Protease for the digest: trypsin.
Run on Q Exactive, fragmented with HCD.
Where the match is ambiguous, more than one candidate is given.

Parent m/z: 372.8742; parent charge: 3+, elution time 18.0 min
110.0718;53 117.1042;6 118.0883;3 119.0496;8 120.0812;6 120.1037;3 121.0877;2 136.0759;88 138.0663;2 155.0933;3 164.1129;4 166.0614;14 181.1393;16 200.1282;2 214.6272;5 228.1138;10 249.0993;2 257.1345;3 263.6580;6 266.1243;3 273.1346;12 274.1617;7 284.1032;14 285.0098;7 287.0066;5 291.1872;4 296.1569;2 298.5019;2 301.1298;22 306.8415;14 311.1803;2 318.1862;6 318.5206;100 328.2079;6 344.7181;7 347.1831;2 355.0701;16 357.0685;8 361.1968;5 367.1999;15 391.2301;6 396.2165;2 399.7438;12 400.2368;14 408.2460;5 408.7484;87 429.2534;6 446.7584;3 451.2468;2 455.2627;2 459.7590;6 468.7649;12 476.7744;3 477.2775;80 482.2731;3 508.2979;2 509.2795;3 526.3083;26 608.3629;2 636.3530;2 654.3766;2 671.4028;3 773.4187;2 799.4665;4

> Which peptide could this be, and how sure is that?
1. YHQR(+6.02)PTFR(+6.02), probability 0.99

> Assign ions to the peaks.
110.07 H immonium | 120.08 F immonium | 136.08 Y immonium | 164.11 y1-17 | 181.14 y1 | 263.66 y4^2+ | 266.12 int(HQ) | 273.13 a2 | 291.19 int(QR(+6.02)) | 296.16 b4^2+ | 301.13 b2 | 311.18 y2-17 | 318.52 y7^3+ | 328.21 y2 | 344.72 y5^2+ | 367.20 p-17^3+ | 399.74 y6-18^2+ | 400.24 y6-17^2+ | 408.75 y6^2+ | 429.25 y3 | 468.76 y7-17^2+ | 477.28 y7^2+ | 508.30 y4-18 | 509.28 y4-17 | 526.31 y4 | 671.40 y5-17 | 799.47 y6-17